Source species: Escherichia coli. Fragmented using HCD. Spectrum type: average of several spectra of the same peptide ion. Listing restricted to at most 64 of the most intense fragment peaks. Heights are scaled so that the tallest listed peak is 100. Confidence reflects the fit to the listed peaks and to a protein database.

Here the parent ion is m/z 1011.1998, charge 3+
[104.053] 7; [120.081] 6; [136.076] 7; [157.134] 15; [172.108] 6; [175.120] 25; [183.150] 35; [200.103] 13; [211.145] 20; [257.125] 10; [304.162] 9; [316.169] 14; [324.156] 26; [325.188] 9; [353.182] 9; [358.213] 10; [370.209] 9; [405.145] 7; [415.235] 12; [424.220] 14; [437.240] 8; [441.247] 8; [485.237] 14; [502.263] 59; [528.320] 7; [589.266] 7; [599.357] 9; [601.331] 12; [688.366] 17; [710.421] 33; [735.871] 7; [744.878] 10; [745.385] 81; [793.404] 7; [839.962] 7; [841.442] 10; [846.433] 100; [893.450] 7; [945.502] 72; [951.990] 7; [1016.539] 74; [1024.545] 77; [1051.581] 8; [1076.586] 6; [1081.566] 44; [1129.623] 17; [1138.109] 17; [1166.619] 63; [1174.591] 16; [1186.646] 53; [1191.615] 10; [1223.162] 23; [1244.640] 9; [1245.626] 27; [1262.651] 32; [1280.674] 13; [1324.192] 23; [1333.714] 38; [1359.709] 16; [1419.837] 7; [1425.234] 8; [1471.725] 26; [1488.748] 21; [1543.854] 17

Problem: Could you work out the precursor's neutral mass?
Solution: That works out to 3030.578 Da: (m/z − 1.00728) × 3.

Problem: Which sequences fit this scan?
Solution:
* QAGIALAGGHSIDAPEPIFGLAVTGSVPTER (99%)

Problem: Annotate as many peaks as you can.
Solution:
846.433	y8
745.385	y7
1016.539	y10
945.502	y9
502.263	y4
1186.646	y12
1333.714	y13
183.150	int. PI-CO
1262.651	b14
1245.626	b14-NH3
324.156	int. PEP
1471.725	b16-NH3
175.120	y1
1488.748	b16
211.145	int. PI
1543.854	y15
688.366	y6
1129.623	y11
1359.709	b15
1174.591	b13-NH3
424.220	b5-NH3
485.237	y4-NH3
200.103	b2
415.235	int. PIFG
601.331	y5
257.125	b3
1191.615	b13
358.213	int. PIF
744.878	b16++
599.357	int. PIFGLA
304.162	y2
353.182	b4-NH3
370.209	b4
1244.640	b14-H2O
437.240	int. PEPI
441.247	b5
951.990	b20++
793.404	b17++
735.871	b16-H2O++
528.320	int. PIFGL
120.081	imm. F
172.108	a2
1076.586	b12

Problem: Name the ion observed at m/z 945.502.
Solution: m/z 945.502 is y9: the last 9 residues (VTGSVPTER), charge 1+.

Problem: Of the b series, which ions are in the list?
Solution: b2, b3, b4, b5, b12, b13, b14, b15, b16, b17 and b20.

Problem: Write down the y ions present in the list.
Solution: y1, y2, y4, y5, y6, y7, y8, y9, y10, y11, y12, y13 and y15.